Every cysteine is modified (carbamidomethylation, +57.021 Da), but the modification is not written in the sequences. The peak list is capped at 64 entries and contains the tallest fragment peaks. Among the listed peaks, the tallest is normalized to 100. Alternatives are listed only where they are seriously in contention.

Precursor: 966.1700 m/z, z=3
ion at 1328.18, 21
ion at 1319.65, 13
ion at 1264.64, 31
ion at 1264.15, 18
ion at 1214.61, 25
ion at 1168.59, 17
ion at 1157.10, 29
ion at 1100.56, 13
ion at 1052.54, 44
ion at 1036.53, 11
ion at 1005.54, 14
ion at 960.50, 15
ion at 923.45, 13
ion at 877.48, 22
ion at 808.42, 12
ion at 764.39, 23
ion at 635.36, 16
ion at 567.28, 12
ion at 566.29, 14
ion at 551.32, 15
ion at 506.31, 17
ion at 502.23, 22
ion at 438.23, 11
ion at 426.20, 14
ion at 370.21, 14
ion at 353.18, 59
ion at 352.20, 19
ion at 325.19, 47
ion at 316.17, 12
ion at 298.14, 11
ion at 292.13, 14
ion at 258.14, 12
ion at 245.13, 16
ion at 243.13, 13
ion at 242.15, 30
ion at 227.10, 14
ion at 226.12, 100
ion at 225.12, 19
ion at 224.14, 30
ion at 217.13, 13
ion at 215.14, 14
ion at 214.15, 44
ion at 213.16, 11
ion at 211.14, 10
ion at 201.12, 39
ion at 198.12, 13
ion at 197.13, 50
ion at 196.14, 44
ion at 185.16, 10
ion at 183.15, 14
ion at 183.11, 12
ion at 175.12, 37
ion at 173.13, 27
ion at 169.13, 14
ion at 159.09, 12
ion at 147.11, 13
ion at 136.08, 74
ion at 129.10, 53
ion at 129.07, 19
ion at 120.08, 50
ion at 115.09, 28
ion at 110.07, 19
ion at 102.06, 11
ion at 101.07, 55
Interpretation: QLQVDLQILRDENYYQLEELAFR - 0.99
Modifications: none
Theoretical neutral mass: 2895.4767 Da
Mass error: +4.0 ppm
Share of listed intensity explained: 49%
Cleavages seen: 14 of 22
Source protein: Microtubule-actin cross-linking factor 1, isoforms 1/2/3/4/5 (MACF1, Q9UPN3)
Position in protein: 486-508
Organism: Homo sapiens
Measured neutral mass: 2895.488 Da
Order not fixed by the main ion series: Q1-L2, R10-Y14, L20-F22
Assigned peaks: 101.07 -> a1; 102.06 -> immonium E; 120.08 -> immonium F; 136.08 -> immonium Y; 175.12 -> y1; 214.15 -> a2; 224.14 -> b2-H2O; 225.12 -> b2-NH3; 242.15 -> b2; 292.13 -> internal-YQ; 352.20 -> b3-H2O; 353.18 -> b3-NH3; 370.21 -> b3; 506.31 -> y4; 566.29 -> b5-H2O; 567.28 -> b5-NH3; 635.36 -> y5; 764.39 -> y6; 808.42 -> b7-NH3; 877.48 -> y7; 923.45 -> y14^2; 960.50 -> precursor-NH3^3; 1005.54 -> y8; 1036.53 -> y16^2; 1100.56 -> y17^2; 1157.10 -> y18^2; 1168.59 -> y9; 1214.61 -> y19^2; 1264.15 -> y20^2; 1319.65 -> y21-NH3^2; 1328.18 -> y21^2

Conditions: The sample originates from Homo sapiens. The sample: material: peripheral blood mononuclear cells; treatment: inflammatory stimulation; extract: nuclear proteins; method: Q Exactive LC-MS/MS. The peptides come from proteins digested with trypsin. Peptides were fragmented with HCD.